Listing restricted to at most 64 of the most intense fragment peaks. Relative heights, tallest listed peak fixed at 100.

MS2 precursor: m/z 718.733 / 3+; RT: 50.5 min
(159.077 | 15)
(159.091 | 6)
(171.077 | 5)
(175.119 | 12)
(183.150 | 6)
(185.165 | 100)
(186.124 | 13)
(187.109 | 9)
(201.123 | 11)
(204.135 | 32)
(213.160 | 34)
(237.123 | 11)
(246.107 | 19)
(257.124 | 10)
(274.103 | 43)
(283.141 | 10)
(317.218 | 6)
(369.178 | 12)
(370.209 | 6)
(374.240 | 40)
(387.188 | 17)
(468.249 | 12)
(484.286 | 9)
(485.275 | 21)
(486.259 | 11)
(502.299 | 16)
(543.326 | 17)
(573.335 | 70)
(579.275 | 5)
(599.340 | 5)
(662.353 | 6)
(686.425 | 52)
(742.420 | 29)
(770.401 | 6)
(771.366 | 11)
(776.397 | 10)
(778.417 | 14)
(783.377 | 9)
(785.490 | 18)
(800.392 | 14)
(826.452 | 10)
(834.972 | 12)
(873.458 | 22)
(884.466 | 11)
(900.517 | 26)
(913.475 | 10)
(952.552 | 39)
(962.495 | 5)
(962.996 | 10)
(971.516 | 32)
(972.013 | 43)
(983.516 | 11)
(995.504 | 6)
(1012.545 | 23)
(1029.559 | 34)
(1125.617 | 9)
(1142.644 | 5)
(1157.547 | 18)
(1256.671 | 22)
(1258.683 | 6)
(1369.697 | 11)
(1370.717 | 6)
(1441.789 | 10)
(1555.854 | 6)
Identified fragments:
- 185.165: a(2)
- 186.124: y(2)-H2O
- 187.109: y(2)-NH3
- 201.123: int IS
- 204.135: y(2)
- 213.160: b(2)
- 246.107: int SE[Carbamidomethyl]-CO
- 257.124: int AQG
- 274.103: int SE[Carbamidomethyl]
- 317.218: y(3)
- 369.178: int ISE[Carbamidomethyl]-H2O
- 370.209: int IAQG
- 374.240: y(4)
- 387.188: int ISE[Carbamidomethyl]
- 468.249: b(4)-H2O
- 485.275: y(5)-NH3
- 486.259: b(4)
- 502.299: y(5)
- 573.335: y(6)
- 599.340: b(5)
- 686.425: y(7)
- 770.401: b(7)
- 785.490: y(8)
- 826.452: y(16)-NH3(2+)
- 834.972: y(16)(2+)
- 900.517: y(9)
- 962.996: y(18)-NH3(2+)
- 971.516: y(18)(2+)
- 972.013: y(18)(2+) M+1
- 1012.545: b(9)
- 1029.559: y(10)
- 1142.644: y(11)
- 1369.697: b(12)
- 1555.854: y(15)
Rank 1: VISE[Carbamidomethyl]LNGKNIEDVIAQGIGK
Confidence in the match: fair, 70%
Other candidates: something else - speculative, 30%
Measured neutral mass: 2153.177 Da

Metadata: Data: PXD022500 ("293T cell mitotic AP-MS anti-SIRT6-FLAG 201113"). Taxonomy: Homo sapiens. Experimental condition: strain: HEK293T; material: cells; treatment: paclitaxel (mitotic arrest); time: mitosis; medium: DMEM with 10% fetal bovine serum; extract: anti-FLAG immunoprecipitation, in-gel digest. Proteins were subjected to digestion with trypsin. MS/MS on Q Exactive HF, fragmentation by HCD.